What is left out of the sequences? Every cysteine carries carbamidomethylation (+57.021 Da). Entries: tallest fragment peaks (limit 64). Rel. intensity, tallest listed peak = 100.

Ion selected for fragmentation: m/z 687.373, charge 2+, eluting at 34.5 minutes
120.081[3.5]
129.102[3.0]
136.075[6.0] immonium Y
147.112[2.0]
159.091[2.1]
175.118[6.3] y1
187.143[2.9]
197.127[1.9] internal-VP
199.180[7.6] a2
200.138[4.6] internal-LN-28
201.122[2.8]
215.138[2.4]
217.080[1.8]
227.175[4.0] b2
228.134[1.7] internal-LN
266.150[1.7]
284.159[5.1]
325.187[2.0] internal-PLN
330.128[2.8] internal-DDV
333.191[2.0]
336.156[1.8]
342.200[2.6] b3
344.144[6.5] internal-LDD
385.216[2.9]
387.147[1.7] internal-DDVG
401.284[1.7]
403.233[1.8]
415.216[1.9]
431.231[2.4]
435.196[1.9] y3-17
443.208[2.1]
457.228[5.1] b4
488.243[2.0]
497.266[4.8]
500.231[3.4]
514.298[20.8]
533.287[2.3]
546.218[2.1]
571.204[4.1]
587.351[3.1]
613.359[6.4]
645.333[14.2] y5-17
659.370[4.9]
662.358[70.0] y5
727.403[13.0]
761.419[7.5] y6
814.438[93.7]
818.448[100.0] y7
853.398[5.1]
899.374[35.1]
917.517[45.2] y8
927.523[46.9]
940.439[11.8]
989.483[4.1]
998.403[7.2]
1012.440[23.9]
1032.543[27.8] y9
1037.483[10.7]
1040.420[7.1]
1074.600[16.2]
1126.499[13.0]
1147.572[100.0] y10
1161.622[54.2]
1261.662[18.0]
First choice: ILDDVGVPLNYR, high, 99%
Molecular formula: C62H100N16O19
Monoisotopic mass: 1372.7351 Da
Bond coverage: 7 of 11
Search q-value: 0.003
From protein: catalase (PPAR00522_LOCUS17514, A0A7S0VC05)
Residues: 76-87
Stretches of unproven order: P8-Y11

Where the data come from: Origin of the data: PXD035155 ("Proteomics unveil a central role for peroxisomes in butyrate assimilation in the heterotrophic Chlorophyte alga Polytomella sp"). Sample organism: Polytomella sp. SAG 198.80. The sample: strain: SAG 198.80; material: cells; medium: HBP medium with butyrate (1 gC/L); time: exponential growth phase. Proteins were subjected to digestion with trypsin. Spectrometer: Q Exactive HF.